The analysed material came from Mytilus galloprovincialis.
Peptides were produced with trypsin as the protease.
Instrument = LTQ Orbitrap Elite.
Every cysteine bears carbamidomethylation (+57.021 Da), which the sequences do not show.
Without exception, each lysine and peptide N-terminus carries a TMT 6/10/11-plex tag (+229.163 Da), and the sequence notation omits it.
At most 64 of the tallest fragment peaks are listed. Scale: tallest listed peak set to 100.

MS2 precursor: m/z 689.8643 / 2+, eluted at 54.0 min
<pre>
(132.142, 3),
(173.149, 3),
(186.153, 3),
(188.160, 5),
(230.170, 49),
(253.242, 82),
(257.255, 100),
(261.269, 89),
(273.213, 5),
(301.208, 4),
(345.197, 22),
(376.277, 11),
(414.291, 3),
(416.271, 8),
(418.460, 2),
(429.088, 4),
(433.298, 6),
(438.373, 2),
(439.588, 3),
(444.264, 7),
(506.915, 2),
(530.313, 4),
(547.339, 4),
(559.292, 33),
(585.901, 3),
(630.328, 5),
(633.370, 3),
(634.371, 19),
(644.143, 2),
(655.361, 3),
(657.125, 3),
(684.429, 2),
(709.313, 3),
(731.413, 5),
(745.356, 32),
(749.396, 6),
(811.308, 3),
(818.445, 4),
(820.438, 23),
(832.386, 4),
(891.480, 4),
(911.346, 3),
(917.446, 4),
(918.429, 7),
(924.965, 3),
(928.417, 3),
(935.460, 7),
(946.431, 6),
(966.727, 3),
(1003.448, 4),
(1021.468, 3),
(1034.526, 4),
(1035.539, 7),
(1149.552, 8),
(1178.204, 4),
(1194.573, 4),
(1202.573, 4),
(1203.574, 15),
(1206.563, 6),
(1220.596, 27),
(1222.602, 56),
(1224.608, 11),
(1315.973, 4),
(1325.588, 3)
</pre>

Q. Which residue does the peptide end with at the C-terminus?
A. That is lysine (K).

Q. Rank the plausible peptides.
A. {"DVDADSNGK": "99%"}

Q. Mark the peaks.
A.
m/z 230.17: cleaved tag
m/z 345.20: b1
m/z 376.28: y1
m/z 416.27: a2
m/z 433.30: y2
m/z 444.26: b2
m/z 530.31: y3-NH3
m/z 547.34: y3
m/z 559.29: b3
m/z 630.33: b4
m/z 634.37: y4
m/z 745.36: b5
m/z 749.40: y5
m/z 820.44: y6
m/z 832.39: b6
m/z 917.45: y7-H2O
m/z 918.43: y7-NH3
m/z 928.42: b7-H2O
m/z 935.46: y7
m/z 946.43: b7
m/z 1003.45: b8
m/z 1034.53: y8

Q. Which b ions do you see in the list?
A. b1, b2, b3, b4, b5, b6, b7 and b8.